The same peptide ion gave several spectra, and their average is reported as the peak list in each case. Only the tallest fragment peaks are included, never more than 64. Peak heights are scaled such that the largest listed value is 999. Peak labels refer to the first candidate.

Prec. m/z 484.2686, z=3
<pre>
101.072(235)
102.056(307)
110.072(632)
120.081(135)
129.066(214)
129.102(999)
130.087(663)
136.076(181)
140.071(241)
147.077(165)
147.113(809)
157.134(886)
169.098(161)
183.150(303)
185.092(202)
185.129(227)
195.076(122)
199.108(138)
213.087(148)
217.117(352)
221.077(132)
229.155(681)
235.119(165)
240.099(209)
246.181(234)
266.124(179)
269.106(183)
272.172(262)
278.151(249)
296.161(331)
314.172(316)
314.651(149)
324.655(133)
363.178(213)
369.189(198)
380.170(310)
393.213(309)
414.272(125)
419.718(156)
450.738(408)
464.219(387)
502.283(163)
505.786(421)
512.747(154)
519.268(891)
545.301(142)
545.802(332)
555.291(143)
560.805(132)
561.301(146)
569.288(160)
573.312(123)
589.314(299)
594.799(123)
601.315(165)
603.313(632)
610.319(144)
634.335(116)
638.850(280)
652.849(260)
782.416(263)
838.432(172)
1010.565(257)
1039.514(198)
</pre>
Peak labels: 147.113 y1, 246.181 y2, 414.272 y4, 369.189 b3, 450.738 b7²⁺, 519.268 b8²⁺, 603.313 b10²⁺, 652.849 b11²⁺, 129.102 y1-H2O, 130.087 y1-NH3, 229.155 y2-NH3, 638.850 y11-H2O²⁺, 594.799 b10-NH3²⁺, 110.072 Imm-H, 120.081 Imm-F
Best candidate: RPDFLRDHPAVK (0.99)
Monoisotopic mass: 1449.7841 Da; Protein's organism: Escherichia coli

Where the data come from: The sample was obtained from Escherichia coli. Ion dissociation was performed by HCD.